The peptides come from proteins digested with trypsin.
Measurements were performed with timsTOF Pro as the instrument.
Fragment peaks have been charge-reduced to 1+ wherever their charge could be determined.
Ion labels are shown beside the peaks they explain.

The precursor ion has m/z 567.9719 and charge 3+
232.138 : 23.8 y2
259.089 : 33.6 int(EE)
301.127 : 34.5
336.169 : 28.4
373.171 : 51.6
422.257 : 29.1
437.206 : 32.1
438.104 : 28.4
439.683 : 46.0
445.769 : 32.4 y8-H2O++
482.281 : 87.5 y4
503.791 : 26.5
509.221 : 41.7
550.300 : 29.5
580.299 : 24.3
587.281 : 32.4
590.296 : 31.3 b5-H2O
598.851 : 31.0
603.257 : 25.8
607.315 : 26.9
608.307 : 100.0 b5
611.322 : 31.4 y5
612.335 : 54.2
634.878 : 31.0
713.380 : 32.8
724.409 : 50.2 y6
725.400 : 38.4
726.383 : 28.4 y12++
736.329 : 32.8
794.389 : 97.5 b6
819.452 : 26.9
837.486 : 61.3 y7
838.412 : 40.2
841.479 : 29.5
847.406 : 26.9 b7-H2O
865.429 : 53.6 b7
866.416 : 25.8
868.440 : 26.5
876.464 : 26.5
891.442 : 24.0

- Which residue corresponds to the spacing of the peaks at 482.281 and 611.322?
  Gap of 129.041 observed, consistent with residue mass 129.043 for glutamate (E).

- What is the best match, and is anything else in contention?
  HLEEVWALLEHLGR
Match probability: 99%

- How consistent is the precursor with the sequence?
  Computed m/z 567.9739, giving -3.5 ppm error.

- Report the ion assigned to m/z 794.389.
  The m/z 794.389 peak is b6, meaning the first 6 residues (HLEEVW), charge 1+.